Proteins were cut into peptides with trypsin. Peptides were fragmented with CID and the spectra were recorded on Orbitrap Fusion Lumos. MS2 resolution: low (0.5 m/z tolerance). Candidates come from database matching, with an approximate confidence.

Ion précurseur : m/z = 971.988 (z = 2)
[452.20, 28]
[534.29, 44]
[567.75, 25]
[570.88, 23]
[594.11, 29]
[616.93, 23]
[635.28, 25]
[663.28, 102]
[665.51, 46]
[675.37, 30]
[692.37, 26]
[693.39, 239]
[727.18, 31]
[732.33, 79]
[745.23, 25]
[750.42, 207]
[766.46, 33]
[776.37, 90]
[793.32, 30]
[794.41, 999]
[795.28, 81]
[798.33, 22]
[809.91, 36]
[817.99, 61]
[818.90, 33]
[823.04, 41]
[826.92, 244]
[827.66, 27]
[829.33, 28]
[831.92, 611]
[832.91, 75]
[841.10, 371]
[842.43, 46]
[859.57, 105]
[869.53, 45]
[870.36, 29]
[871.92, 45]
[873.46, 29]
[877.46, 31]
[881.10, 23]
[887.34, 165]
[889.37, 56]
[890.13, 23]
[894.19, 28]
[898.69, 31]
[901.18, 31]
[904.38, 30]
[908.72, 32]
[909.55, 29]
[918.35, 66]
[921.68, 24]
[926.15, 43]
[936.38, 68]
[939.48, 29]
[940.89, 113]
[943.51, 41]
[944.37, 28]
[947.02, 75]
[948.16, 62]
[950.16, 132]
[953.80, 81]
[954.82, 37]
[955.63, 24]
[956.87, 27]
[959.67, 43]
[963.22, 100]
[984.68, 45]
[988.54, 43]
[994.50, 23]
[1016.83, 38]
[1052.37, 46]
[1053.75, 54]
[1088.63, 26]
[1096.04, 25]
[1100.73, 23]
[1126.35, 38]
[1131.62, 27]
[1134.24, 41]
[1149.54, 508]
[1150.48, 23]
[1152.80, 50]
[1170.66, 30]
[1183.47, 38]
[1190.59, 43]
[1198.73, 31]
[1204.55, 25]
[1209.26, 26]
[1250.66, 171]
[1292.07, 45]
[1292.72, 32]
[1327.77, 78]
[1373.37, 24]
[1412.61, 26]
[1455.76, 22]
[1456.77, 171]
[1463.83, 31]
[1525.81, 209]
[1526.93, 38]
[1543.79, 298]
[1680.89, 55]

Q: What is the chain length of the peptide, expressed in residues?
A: It has 15 residues.

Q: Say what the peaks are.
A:
  745.23 y6
  1149.54 y10
  1250.66 y11
  693.39 b4
  794.41 b5
  988.54 b7
  1198.73 b9
  1327.77 b10
  1456.77 b11
  1543.79 b12
  1680.89 b13
  841.10 b13^2
  1131.62 y10-18
  776.37 b5-18
  873.46 b6-18
  1525.81 b12-18
  831.92 b13-18^2
  452.20 a2
  766.46 a5
  1170.66 a9
  963.22 precursor-18^2
  795.28 b5 isotope
  1150.48 y10 isotope
  1526.93 b12-18 isotope

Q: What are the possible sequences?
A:
1. [+229.1629]-SYNVTPPPIEESHPF 99%

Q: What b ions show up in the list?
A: b4, b5, b7, b9, b10, b11, b12 and b13.

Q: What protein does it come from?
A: Phosphoglycerate mutase (Bpgm, Q7TP58), residues 118 to 132.

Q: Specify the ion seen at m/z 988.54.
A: The peak at m/z 988.54 belongs to b7, i.e. the first 7 residues (SYNVTPP), charge 1+.

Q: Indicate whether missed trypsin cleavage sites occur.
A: Missed cleavages: none.